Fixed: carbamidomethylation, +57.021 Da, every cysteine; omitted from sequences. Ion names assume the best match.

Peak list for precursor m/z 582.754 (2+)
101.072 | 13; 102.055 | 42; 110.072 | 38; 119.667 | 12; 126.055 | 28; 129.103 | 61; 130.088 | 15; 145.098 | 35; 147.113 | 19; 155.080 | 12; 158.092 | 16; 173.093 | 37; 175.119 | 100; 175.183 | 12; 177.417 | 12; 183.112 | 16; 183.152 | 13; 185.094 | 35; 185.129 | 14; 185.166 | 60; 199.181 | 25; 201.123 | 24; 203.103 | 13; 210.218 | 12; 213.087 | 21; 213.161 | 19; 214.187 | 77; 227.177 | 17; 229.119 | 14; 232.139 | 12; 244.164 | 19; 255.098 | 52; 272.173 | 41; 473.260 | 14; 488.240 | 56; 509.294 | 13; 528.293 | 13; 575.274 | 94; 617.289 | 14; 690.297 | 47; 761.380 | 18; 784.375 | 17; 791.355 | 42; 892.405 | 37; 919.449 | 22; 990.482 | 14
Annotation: {"102.055": "E immonium", "158.092": "y1-NH3", "175.119": "y1", "255.098": "b2-H2O", "488.240": "y4", "575.274": "y5", "690.297": "y6", "791.355": "y7", "892.405": "y8"}
Peptide candidates:
1) [+42.0106]-TETTDSPSER: confident
Formula: C45H73N13O23 | Intensity explained: 36% | Backbone bonds with an ion: 6 of 9 | Protein's organism: Mycobacterium tuberculosis

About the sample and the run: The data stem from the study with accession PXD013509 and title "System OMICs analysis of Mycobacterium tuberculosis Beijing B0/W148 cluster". Species: Mycobacterium tuberculosis. The sample: material: cells; medium: Middlebrook 7H9 with OADC; extract: whole-cell lysate, in-gel trypsin digest. The protease here was trypsin. The instrument used was Q Exactive.